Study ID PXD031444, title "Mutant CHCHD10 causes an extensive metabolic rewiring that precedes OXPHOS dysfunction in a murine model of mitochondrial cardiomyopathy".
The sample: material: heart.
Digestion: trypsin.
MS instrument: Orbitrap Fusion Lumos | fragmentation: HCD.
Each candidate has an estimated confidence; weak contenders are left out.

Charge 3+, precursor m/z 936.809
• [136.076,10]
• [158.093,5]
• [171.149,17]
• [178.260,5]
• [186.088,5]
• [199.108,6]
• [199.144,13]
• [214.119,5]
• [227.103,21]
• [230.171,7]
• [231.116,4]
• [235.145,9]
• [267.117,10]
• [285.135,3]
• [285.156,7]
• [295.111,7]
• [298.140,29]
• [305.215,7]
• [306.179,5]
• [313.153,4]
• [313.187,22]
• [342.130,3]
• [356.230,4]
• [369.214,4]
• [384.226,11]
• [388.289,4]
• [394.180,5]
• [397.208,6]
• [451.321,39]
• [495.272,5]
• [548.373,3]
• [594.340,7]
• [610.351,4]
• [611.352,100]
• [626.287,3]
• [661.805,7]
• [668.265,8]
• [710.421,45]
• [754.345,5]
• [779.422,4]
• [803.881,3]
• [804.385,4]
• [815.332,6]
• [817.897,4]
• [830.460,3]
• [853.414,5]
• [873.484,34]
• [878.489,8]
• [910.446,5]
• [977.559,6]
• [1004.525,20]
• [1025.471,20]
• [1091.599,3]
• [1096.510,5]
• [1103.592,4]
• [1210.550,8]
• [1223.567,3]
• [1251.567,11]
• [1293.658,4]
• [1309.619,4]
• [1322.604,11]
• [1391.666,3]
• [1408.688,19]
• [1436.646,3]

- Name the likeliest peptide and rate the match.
  1. VVNAPIFHVNSDDPEAVMYVC(cam)K(tmtpro)	confident

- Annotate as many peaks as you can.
  136.08 (imm(Y)), 158.09 (internal NA-CO), 171.15 (a2), 186.09 (internal NA), 199.11 (internal PE-CO), 199.14 (b2), 214.12 (internal VN), 227.10 (internal PE), 231.12 (internal VM), 267.12 (internal MY-CO), 285.14 (internal FH), 285.16 (internal VNA), 295.11 (internal MY), 298.14 (internal PEA), 305.22 (intact tag), 306.18 (y2++), 313.19 (b3), 342.13 (internal DPE), 356.23 (a4), 384.23 (b4), 394.18 (internal VMY), 397.21 (internal PEAV), 451.32 (y1), 495.27 (internal PIFH), 594.34 (internal PIFHV), 611.35 (y2), 710.42 (y3), 817.90 (b15++), 853.41 (b16++), 873.48 (y4), 878.49 (b8), 977.56 (b9), 1004.53 (y5), 1091.60 (b10), 1103.59 (y6), 1293.66 (b12), 1391.67 (b13-NH3), 1408.69 (b13)

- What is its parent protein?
  2-oxoglutarate dehydrogenase complex component E1 (Ogdh, Q60597), residues 467 to 488.

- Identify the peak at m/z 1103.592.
  The ion at m/z 1103.592 is y6, corresponding to the last 6 residues (VMYVCK), charge 1+.

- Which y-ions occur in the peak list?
  y1, y2, y3, y4, y5 and y6.

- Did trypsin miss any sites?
  Missed cleavages: none.